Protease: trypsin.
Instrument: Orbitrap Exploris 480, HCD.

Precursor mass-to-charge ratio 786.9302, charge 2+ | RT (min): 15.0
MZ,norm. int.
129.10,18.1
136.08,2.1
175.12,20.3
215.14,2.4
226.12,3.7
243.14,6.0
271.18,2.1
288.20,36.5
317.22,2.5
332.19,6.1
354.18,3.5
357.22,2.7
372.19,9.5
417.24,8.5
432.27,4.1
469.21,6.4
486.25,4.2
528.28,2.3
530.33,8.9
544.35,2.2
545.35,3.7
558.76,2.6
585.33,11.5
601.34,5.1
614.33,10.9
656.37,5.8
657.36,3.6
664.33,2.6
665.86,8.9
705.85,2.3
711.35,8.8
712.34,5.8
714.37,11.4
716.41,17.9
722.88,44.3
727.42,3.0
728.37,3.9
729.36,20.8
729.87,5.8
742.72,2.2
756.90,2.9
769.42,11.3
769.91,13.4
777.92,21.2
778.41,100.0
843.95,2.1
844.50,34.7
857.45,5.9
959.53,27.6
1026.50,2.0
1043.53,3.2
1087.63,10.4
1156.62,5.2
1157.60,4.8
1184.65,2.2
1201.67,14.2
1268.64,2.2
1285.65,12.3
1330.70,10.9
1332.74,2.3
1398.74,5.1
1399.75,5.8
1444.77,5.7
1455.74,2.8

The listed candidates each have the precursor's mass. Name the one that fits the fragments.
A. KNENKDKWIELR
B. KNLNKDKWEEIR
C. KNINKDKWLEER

Answer: A
Matching b and y ions: 23 for A, 11 for B and 7 for C.

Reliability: confident
Ions assigned:
mz,ion
175.12,y1
226.12,b2-NH3
243.14,b2
271.18,y2-NH3
288.20,y2
354.18,b3-H2O
372.19,b3
417.24,y3
469.21,b4-NH3
530.33,y4
601.34,y9 2+
614.33,b5
657.36,y10-NH3 2+
665.86,y10 2+
711.35,b6-H2O
712.34,b6-NH3
714.37,y11-NH3 2+
716.41,y5
722.88,y11 2+
729.36,b6
777.92,prec-H2O 2+
778.41,prec-NH3 2+
844.50,y6
857.45,b7
959.53,y7
1026.50,b8-NH3
1043.53,b8
1087.63,y8
1156.62,b9
1184.65,y9-NH3
1201.67,y9
1268.64,b10-NH3
1285.65,b10
1330.70,y10
1398.74,b11
1399.75,b11 isotope
1444.77,y11